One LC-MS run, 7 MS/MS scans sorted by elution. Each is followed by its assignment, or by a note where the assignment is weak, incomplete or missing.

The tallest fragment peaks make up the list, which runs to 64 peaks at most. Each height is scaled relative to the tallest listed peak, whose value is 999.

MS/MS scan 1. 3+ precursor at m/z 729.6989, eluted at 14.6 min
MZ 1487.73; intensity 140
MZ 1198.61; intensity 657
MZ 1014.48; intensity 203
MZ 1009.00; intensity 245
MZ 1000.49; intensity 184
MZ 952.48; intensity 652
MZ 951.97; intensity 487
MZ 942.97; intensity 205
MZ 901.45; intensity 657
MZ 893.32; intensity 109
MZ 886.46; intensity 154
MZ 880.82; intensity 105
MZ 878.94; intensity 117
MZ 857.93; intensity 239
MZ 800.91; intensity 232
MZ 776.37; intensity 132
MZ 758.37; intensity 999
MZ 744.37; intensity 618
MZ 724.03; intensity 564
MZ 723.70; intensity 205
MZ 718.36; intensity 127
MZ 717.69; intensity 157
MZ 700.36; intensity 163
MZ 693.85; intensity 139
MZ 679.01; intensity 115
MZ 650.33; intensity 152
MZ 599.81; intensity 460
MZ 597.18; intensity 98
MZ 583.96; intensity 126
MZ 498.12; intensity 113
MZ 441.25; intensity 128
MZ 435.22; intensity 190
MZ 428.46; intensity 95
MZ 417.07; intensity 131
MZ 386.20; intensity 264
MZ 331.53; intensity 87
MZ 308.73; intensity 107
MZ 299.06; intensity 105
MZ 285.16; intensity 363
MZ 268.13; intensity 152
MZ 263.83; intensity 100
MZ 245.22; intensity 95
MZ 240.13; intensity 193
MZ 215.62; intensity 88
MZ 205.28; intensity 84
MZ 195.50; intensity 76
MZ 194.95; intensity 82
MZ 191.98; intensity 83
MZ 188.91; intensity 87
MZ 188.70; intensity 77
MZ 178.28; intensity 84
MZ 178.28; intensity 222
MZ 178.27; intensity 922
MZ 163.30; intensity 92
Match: K[Acetyl]NTSNITSTPTNKPPENSSK, 0.90
Bond coverage: 12 of 19
Annotated peaks:
  435.22 y4
  758.37 y7
  886.46 y8
  1198.61 y11
  599.81 y11^2
  650.33 y12^2
  693.85 y13^2
  1487.73 y14
  744.37 y14^2
  800.91 y15^2
  857.93 y16^2
  901.45 y17^2
  951.97 y18^2
  1009.00 y19^2
  285.16 b2
  386.20 b3
  700.36 b6
  942.97 y18-H2O^2
  268.13 b2-NH3
  723.70 parent-H2O^3
  724.03 parent-NH3^3
  441.25 internal PTNK
  952.48 y18^2 iso1

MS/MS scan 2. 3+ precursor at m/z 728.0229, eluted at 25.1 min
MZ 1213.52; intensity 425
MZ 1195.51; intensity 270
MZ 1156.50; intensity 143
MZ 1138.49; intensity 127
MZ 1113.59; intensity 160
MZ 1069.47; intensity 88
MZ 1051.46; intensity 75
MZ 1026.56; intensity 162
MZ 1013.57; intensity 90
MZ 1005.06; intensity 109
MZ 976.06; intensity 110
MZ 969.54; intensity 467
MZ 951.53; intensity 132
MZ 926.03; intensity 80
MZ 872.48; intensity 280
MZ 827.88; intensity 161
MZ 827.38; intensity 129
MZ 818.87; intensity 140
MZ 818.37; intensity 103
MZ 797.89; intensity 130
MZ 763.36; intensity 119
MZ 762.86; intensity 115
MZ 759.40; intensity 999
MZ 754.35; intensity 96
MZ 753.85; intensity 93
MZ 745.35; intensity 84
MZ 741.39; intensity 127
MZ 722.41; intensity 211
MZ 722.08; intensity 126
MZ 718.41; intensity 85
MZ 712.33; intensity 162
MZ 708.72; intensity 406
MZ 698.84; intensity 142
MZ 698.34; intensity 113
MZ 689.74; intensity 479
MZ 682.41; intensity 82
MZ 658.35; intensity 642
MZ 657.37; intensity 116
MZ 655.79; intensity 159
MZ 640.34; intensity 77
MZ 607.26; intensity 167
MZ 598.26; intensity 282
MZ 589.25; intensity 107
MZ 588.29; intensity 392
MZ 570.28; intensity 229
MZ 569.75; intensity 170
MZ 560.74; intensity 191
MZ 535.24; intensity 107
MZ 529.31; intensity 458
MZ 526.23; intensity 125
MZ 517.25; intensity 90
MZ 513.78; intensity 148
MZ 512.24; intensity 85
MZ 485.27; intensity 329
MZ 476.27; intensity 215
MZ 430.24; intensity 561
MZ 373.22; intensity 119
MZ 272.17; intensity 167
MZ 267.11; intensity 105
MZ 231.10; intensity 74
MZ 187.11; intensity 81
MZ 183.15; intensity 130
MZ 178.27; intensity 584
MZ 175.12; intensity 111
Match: EHLHAPEEGS[Dehydrated]SGPLTEVGTPR, 0.35; else EHLHAPE[Dehydrated]EGSSGPLTEVGTPR, 0.25; else EHLHAPEE[Dehydrated]GSSGPLTEVGTPR, 0.25
The peaks do not settle the modification site.
Annotated peaks under the best match:
  175.12 y1
  272.17 y2
  373.22 y3
  430.24 y4
  529.31 y5
  658.35 y6
  759.40 y7
  872.48 y8
  969.54 y9
  485.27 y9^2
  1026.56 y10
  513.78 y10^2
  1113.59 y11
  797.89 y16^2
  267.11 b2
  517.25 b4
  588.29 b5
  1069.47 b10
  535.24 b10^2
  1156.50 b11
  1213.52 b12
  607.26 b12^2
  655.79 b13^2
  712.33 b14^2
  762.86 b15^2
  827.38 b16^2
  640.34 y6-H2O
  741.39 y7-H2O
  951.53 y9-H2O
  476.27 y9-H2O^2
  570.28 b5-H2O
  1051.46 b10-H2O
  526.23 b10-H2O^2
  1138.49 b11-H2O
  569.75 b11-H2O^2
  1195.51 b12-H2O
  598.26 b12-H2O^2
  753.85 b15-H2O^2
  818.37 b16-H2O^2
  231.10 internal TE
  754.35 b15-H2O^2 iso1
  763.36 b15^2 iso1
  818.87 b16-H2O^2 iso1
  827.88 b16^2 iso1

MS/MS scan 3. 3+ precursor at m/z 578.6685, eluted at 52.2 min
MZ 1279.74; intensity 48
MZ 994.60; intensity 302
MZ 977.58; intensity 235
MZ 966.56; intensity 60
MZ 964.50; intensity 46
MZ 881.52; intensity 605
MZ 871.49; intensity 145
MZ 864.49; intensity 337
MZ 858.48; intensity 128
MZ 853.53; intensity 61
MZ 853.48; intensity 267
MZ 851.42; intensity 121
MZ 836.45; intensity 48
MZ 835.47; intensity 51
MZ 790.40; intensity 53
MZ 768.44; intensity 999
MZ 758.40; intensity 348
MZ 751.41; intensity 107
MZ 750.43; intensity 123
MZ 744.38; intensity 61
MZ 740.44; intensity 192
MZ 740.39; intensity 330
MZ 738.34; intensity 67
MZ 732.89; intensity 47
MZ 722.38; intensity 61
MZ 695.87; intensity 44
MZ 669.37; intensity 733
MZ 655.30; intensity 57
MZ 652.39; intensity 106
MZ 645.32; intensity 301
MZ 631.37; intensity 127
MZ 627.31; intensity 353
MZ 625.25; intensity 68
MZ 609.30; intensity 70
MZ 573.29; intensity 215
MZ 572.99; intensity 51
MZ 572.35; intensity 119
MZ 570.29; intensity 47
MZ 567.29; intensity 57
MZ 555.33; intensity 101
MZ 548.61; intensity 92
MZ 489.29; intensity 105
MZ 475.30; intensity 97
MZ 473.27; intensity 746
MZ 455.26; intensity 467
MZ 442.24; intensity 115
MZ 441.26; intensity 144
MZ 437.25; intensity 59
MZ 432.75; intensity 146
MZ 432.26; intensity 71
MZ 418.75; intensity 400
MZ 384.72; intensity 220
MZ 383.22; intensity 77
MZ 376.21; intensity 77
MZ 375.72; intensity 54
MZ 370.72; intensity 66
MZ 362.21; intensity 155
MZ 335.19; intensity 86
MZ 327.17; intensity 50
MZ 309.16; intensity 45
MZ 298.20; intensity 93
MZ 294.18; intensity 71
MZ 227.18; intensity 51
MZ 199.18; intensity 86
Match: LRGDINVLLLGDPGT[Dehydrated]AK, 0.50; else LRGDINVLLLGD[Dehydrated]PGTAK, 0.20; else IRGDINVLLLGD[Dehydrated]PGTAK, 0.20
Annotated peaks under the best match:
  455.26 y5
  570.29 y6
  627.31 y7
  740.39 y8
  853.48 y9
  966.56 y10
  442.24 b4
  555.33 b5
  669.37 b6
  335.19 b6^2
  768.44 b7
  384.72 b7^2
  881.52 b8
  441.26 b8^2
  994.60 b9
  1279.74 b12
  437.25 y5-H2O
  609.30 y7-H2O
  722.38 y8-H2O
  835.47 y9-H2O
  836.45 y9-NH3
  750.43 b7-H2O
  751.41 b7-NH3
  375.72 b7-H2O^2
  376.21 b7-NH3^2
  864.49 b8-NH3
  432.26 b8-H2O^2
  432.75 b8-NH3^2
  977.58 b9-NH3
  489.29 b9-NH3^2
  631.37 b12-H2O^2
  740.44 a7
  853.53 a8
  572.99 parent-NH3^3
  199.18 internal LL-CO
  227.18 internal LL
  309.16 internal PGT[Dehydrated]A

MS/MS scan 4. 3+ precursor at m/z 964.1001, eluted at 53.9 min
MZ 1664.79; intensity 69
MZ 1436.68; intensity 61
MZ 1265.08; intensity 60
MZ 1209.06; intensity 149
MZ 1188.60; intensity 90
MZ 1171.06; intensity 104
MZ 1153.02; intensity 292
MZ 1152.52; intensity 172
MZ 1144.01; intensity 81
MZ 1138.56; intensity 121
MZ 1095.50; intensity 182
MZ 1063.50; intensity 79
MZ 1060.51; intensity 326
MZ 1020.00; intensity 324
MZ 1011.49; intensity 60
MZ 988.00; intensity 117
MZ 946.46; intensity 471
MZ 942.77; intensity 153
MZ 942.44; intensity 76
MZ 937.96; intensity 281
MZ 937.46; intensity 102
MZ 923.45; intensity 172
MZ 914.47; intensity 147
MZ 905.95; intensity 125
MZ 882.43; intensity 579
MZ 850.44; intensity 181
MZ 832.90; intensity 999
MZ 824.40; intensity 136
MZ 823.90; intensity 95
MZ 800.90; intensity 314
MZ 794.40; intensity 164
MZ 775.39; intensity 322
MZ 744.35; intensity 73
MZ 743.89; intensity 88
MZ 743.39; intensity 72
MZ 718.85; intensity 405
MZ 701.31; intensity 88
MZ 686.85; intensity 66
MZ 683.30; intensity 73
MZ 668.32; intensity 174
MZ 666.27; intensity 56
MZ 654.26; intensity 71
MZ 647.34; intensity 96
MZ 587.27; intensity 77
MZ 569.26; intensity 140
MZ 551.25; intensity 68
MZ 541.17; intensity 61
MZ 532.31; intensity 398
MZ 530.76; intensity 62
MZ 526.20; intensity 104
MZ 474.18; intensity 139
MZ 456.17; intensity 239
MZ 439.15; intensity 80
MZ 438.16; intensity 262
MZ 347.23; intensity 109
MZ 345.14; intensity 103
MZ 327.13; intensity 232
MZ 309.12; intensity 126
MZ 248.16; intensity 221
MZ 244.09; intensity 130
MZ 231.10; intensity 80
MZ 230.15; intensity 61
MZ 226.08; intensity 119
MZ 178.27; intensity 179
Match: ENTELNC[Trioxidation]FQVDLTM[Oxidation]KHEFDGQVTK, 0.90
Bond coverage: 20 of 23
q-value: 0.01
Annotated peaks:
  248.16 y2
  347.23 y3
  532.31 y5
  647.34 y6
  794.40 y7
  923.45 y8
  1060.51 y9
  530.76 y9^2
  1188.60 y10
  668.32 y11^2
  1436.68 y12
  718.85 y12^2
  775.39 y13^2
  1664.79 y14
  832.90 y14^2
  882.43 y15^2
  946.46 y16^2
  1020.00 y17^2
  1095.50 y18^2
  1152.52 y19^2
  1209.06 y20^2
  244.09 b2
  345.14 b3
  474.18 b4
  587.27 b5
  701.31 b6
  230.15 y2-H2O
  686.85 y12-CH4SO^2
  743.39 y13-CH4SO^2
  800.90 y14-CH4SO^2
  823.90 y14-H2O^2
  824.40 y14-NH3^2
  850.44 y15-CH4SO^2
  914.47 y16-CH4SO^2
  937.46 y16-H2O^2
  937.96 y16-NH3^2
  988.00 y17-CH4SO^2
  1011.49 y17-NH3^2
  1063.50 y18-CH4SO^2
  1144.01 y19-NH3^2
  1265.08 y21-NH3^2
  226.08 b2-H2O
  327.13 b3-H2O
  456.17 b4-H2O
  569.26 b5-H2O
  683.30 b6-H2O
  942.77 parent-CH4SO^3
  231.10 internal TE
  526.20 internal LNC[Trioxidation]F
  541.17 internal NC[Trioxidation]FQ
  743.89 y13-CH4SO^2 iso1
  1153.02 y19^2 iso1

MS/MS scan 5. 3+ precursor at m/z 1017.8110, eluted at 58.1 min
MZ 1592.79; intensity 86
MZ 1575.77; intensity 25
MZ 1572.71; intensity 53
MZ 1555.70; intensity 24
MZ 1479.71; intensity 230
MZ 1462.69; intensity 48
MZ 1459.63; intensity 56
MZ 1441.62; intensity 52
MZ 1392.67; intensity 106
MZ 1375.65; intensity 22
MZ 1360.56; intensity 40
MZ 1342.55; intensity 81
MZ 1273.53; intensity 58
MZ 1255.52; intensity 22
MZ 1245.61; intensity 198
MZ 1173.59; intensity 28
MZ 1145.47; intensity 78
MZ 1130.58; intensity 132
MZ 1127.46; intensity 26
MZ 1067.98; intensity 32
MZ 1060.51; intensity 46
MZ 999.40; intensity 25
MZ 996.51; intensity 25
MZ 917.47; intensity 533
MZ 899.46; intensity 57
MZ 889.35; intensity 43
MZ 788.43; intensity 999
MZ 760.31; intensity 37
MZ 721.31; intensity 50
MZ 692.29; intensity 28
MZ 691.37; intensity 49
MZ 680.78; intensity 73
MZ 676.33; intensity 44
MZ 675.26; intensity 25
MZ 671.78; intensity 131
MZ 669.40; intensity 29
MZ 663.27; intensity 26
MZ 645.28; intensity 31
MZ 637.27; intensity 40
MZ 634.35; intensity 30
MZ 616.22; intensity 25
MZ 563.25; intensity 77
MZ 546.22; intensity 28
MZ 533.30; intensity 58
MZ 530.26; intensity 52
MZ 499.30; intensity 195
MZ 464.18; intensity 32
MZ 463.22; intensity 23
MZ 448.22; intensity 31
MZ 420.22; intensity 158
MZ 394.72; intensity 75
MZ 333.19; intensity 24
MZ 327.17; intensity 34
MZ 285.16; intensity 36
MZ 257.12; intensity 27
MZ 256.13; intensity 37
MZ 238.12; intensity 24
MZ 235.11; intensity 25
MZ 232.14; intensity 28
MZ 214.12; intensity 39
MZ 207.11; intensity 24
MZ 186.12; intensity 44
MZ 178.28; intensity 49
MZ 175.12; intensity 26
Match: VSSAGQDDEQQQSVISFDNVEPGTISTGR, 0.99
Bond coverage: 21 of 28
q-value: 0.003
Annotated peaks:
  175.12 y1
  232.14 y2
  333.19 y3
  420.22 y4
  533.30 y5
  634.35 y6
  691.37 y7
  788.43 y8
  394.72 y8^2
  917.47 y9
  1130.58 y11
  1245.61 y12
  1392.67 y13
  1479.71 y14
  1592.79 y15
  530.26 b6
  645.28 b7
  760.31 b8
  889.35 b9
  1145.47 b11
  1273.53 b12
  1360.56 b13
  1459.63 b14
  1572.71 b15
  899.46 y9-H2O
  1375.65 y13-NH3
  1462.69 y14-NH3
  1575.77 y15-NH3
  256.13 b3-H2O
  327.17 b4-H2O
  999.40 b10-H2O
  1127.46 b11-H2O
  1255.52 b12-H2O
  1342.55 b13-H2O
  1441.62 b14-H2O
  1555.70 b15-NH3
  186.12 internal NV-CO
  207.11 internal SF-CO
  214.12 internal NV
  235.11 internal SF
  257.12 internal QQ
  463.22 internal ISFD
  464.18 internal SFDN

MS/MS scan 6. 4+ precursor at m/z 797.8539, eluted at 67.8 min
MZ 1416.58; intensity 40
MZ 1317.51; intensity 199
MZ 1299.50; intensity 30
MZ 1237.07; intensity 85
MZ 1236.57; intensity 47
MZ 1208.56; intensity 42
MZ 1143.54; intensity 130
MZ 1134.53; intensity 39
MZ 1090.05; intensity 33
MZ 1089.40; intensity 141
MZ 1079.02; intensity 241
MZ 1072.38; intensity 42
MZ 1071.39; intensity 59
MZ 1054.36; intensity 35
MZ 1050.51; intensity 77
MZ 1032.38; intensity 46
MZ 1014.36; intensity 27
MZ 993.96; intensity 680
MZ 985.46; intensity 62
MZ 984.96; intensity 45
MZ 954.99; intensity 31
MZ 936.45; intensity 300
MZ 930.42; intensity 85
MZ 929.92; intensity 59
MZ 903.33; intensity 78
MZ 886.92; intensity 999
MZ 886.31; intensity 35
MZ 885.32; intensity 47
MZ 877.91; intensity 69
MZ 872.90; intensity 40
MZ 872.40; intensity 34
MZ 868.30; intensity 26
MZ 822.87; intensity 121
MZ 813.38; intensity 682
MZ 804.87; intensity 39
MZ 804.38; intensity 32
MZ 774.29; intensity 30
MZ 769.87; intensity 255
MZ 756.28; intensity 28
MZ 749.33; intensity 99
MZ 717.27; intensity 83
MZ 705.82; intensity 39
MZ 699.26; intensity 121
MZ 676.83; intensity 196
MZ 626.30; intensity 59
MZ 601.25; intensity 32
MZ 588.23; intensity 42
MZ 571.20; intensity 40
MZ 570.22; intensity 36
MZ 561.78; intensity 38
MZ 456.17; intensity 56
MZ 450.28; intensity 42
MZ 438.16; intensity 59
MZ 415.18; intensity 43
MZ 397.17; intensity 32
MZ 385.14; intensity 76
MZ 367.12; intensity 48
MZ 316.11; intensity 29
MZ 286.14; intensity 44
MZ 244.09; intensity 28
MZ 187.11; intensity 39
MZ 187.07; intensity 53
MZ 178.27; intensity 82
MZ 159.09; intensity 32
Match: EGN[Deamidated]TANEGEEGLDVFSWTEEEEREFRK, 0.95
Bond coverage: 16 of 26
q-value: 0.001
Annotated peaks:
  450.28 y3
  561.78 y8^2
  626.30 y9^2
  676.83 y10^2
  769.87 y11^2
  813.38 y12^2
  886.92 y13^2
  936.45 y14^2
  993.96 y15^2
  1050.51 y16^2
  1079.02 y17^2
  1143.54 y18^2
  1236.57 y20^2
  187.07 b2
  588.23 b6
  717.27 b7
  774.29 b8
  903.33 b9
  1032.38 b10
  1089.40 b11
  1317.51 b13
  1416.58 b14
  804.38 y12-H2O^2
  804.87 y12-NH3^2
  877.91 y13-H2O^2
  984.96 y15-H2O^2
  985.46 y15-NH3^2
  1134.53 y18-H2O^2
  385.14 b4-H2O
  456.17 b5-H2O
  570.22 b6-H2O
  571.20 b6-NH3
  699.26 b7-H2O
  756.28 b8-H2O
  885.32 b9-H2O
  886.31 b9-NH3
  1014.36 b10-H2O
  1071.39 b11-H2O
  1072.38 b11-NH3
  1299.50 b13-H2O
  244.09 internal NE
  286.14 internal GLD
  316.11 internal EGE
  415.18 internal EGLD
  159.09 imm. W
  1237.07 y20^2 iso1

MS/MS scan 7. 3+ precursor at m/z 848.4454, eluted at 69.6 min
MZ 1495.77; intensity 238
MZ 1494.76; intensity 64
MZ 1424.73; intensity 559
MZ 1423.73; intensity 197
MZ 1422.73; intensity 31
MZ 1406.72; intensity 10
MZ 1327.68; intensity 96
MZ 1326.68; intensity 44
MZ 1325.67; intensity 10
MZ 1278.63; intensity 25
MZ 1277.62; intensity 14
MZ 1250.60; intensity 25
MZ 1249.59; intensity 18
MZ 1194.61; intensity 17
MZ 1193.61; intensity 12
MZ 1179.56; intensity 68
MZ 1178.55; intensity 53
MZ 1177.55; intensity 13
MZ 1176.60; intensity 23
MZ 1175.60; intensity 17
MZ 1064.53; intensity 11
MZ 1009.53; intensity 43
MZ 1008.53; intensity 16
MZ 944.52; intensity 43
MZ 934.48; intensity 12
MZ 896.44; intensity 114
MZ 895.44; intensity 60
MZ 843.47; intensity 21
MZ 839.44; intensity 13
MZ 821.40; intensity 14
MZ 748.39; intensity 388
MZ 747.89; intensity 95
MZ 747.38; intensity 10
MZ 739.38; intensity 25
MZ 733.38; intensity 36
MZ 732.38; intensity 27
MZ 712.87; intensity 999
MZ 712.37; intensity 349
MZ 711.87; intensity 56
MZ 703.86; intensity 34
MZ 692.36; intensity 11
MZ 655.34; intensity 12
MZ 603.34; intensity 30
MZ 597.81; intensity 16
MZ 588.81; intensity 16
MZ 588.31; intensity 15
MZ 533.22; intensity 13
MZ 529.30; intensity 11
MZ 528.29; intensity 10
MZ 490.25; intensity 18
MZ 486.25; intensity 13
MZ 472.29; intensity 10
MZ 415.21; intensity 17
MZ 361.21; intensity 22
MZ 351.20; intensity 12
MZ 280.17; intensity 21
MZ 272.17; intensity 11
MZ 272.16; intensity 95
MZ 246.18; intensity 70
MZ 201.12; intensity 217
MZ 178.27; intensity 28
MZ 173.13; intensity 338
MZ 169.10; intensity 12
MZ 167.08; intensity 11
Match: RHTTSITINNFNSITGNTVSLPR, 0.60
Annotated peaks:
  272.17 y2
  472.29 y4
  843.47 y8
  944.52 y9
  1176.60 b22-NH3^2

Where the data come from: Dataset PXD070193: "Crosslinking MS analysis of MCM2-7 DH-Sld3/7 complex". The sample was prepared from Saccharomyces cerevisiae. Sample details: run type: fraction series; material: purified MCM2-7 double hexamer-Sld3/Sld7 protein complex; treatment: BS3 crosslinking; dose: 5 mM BS3; extract: tryptic peptides, size exclusion enriched crosslinked peptides; fraction: SEC fraction 8. The sample was digested using trypsin. Acquisition was done on Orbitrap Fusion Lumos.